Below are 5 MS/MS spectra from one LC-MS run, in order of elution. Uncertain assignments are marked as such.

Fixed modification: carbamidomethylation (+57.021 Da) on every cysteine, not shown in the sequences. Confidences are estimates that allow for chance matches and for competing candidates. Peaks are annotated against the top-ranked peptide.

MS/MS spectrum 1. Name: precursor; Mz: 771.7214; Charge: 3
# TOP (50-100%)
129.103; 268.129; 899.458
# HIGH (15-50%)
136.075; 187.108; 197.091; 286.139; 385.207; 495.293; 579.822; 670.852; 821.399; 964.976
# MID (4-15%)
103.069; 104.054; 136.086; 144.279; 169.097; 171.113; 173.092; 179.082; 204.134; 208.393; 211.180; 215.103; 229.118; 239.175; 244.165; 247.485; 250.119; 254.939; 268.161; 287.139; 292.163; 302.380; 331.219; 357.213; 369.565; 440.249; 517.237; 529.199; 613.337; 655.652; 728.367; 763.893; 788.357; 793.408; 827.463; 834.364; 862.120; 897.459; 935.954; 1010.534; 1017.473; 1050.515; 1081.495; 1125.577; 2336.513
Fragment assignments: 204.134 y2 | 495.293 y4 | 897.459 y8 | 1010.534 y9 | 1125.577 y10 | 793.408 y14^2 | 899.458 y16^2 | 964.976 y17^2 | 215.103 b2 | 286.139 b3 | 385.207 b4 | 129.103 y1-H2O | 197.091 b2-H2O | 268.129 b3-H2O | 187.108 a2 | 357.213 a4 | 171.113 AV internal | 173.092 TA internal | 229.118 DI internal | 292.163 YK internal | 104.054 imm(M) | 136.075 imm(Y)
Best hit: (+42.01)-ATAVMPDGQFKDISLSDYKGK [fairly high]
Explained intensity: 64%

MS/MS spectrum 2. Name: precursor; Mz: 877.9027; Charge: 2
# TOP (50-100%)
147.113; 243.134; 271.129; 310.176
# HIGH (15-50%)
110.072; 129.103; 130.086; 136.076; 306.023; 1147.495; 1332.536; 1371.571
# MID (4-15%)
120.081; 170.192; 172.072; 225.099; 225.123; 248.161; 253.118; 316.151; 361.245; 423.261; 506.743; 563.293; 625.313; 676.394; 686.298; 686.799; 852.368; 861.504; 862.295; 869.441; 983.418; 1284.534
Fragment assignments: 147.113 y1 | 310.176 y2 | 423.261 y3 | 625.313 y5 | 1147.495 y9 | 1284.534 y10 | 1371.571 y11 | 686.298 y11^2 | 271.129 b2 | 852.368 b7 | 983.418 b8 | 1332.536 b11 | 129.103 y1-H2O | 130.086 y1-NH3 | 253.118 b2-H2O | 243.134 a2 | 225.099 SH internal | 316.151 SDI internal | 110.072 imm(H) | 120.081 imm(F) | 136.076 imm(Y) | 686.799 y11^2 M+1
Best hit: (+42.01)-DLISHDEMFSDIYK [medium]

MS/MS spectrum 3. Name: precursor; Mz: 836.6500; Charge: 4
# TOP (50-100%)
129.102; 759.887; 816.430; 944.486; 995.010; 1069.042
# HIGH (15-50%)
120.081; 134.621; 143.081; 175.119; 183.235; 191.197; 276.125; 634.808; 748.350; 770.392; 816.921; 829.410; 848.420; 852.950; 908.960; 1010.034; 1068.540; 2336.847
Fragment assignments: 175.119 y1 | 759.887 y15^2 | 816.430 y16^2 | 908.960 y18^2 | 944.486 y19^2 | 995.010 y20^2 | 1068.540 y21^2 | 829.410 y9-H2O | 120.081 imm(F) | 1069.042 y21^2 M+1
Best hit: EGMTKEECLQFTANALALAMERDGSSGGVIR at M+2 [low]; alternatively EGMTKEECLQ(+0.98)FTANALALAMERDGSSGGVIR at M+1 [very low]
Either deamidation, or the instrument picked a heavier isotope.

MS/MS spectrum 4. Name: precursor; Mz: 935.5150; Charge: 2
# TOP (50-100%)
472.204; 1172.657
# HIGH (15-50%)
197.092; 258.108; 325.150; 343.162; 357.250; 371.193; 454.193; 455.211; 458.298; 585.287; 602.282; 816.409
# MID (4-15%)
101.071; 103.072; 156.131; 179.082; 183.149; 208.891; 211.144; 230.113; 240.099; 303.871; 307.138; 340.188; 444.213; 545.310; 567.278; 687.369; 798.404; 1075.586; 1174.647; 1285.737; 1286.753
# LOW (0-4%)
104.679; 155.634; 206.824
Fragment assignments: 357.250 y3 | 458.298 y4 | 1172.657 y10 | 1285.737 y11 | 343.162 b3 | 472.204 b4 | 585.287 b5 | 197.092 b2-H2O | 325.150 b3-H2O | 454.193 b4-H2O | 567.278 b5-H2O | 183.149 IP-CO internal | 211.144 IP internal | 230.113 TQ internal | 240.099 QE-H2O internal | 258.108 QE internal | 340.188 PIE internal | 371.193 QEL internal | 455.211 PIED internal | 602.282 PIEDF internal | 101.071 imm(Q)
Best hit: (+42.01)-ATQELIPIEDFITPLK [low]

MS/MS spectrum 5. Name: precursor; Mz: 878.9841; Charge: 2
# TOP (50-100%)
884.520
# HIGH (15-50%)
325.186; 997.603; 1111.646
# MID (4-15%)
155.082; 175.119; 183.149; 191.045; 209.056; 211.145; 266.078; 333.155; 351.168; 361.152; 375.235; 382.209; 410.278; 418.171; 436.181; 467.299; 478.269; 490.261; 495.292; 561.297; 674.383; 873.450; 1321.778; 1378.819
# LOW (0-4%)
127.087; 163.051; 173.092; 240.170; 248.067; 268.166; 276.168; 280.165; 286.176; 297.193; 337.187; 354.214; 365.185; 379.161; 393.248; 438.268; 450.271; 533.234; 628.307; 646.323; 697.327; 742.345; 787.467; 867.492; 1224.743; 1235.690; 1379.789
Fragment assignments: 175.119 y1 | 276.168 y2 | 375.235 y3 | 490.261 y4 | 561.297 y5 | 674.383 y6 | 787.467 y7 | 884.520 y8 | 997.603 y9 | 1111.646 y10 | 1224.743 y11 | 1321.778 y12 | 1378.819 y13 | 209.056 b2 | 266.078 b3 | 379.161 b4 | 436.181 b5 | 533.234 b6 | 646.323 b7 | 873.450 b9 | 867.492 y8-NH3 | 191.045 b2-H2O | 248.067 b3-H2O | 361.152 b4-H2O | 418.171 b5-H2O | 628.307 b7-H2O | 742.345 b8-H2O | 127.087 GP-CO internal | 155.082 GP internal | 183.149 PL-CO internal | 211.145 PL internal | 268.166 LGP internal | 325.186 PLN internal | 382.209 GPLN internal
Best hit: EGGLGPLNIPLLADVTR with a sodium ion in place of a proton (+21.982 Da) (unlocalised) [fairly high]

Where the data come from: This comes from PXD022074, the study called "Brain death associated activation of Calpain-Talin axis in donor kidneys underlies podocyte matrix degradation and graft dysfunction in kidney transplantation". The material is from Homo sapiens. The sample: run type: fraction series; material: kidney cortex biopsy, pooled; fraction: gel slice 20. Cleaved with trypsin. Run on Q Exactive HF.